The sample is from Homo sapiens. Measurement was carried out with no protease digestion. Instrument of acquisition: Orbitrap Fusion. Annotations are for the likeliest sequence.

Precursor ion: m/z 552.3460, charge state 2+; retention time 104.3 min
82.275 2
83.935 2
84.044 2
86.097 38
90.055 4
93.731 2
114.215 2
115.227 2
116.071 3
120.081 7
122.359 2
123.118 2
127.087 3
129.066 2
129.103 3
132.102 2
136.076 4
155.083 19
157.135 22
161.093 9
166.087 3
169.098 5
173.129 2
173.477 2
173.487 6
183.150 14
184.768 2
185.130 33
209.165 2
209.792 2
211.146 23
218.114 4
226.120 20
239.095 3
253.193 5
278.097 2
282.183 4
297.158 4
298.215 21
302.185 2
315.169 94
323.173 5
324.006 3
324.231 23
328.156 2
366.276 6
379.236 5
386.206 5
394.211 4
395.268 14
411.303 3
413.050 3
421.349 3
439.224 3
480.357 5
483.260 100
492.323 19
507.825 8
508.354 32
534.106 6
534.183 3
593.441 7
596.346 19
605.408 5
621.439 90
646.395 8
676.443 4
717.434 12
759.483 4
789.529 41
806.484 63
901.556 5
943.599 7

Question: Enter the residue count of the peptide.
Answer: 12 residues.

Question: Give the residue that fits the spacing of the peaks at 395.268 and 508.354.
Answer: The gap comes to 113.086. The residue that fits is leucine or isoleucine (L/I), residue mass 113.084.

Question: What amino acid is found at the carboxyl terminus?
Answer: Alanine (A)

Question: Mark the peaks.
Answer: 90.055 (y1), 161.093 (y2), 218.114 (y3), 315.169 (y4), 386.206 (y5), 483.260 (y6), 596.346 (y7), 806.484 (y9), 185.130 (b2), 298.215 (b3), 395.268 (b4), 508.354 (b5), 621.439 (b6), 789.529 (b8), 943.599 (b10), 297.158 (y4-H2O), 157.135 (a2), 480.357 (a5), 593.441 (a6), 127.087 (int. PG-CO), 129.066 (int. GA), 155.083 (int. PG), 169.098 (int. PA), 183.150 (int. LP-CO), 211.146 (int. LP), 226.120 (int. APG), 282.183 (int. LPA), 323.173 (int. PAPG), 324.231 (int. LLP), 379.236 (int. LPAP), 394.211 (int. PAPGA), 492.323 (int. PLLPA), 86.097 (imm L/I)

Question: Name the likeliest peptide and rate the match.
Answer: ALLPLLPAPGAA (very high, 99%)

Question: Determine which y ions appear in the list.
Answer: y1, y2, y3, y4, y5, y6, y7 and y9.

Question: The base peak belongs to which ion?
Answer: m/z 483.260 corresponds to y6, i.e. the last 6 residues (PAPGAA), charge 1+.

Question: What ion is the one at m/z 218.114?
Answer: m/z 218.114 is due to y3, that is, the last 3 residues (GAA), charge 1+.

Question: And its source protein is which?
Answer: Tyrosine-protein kinase RYK (RYK, P34925), residues 34 to 45.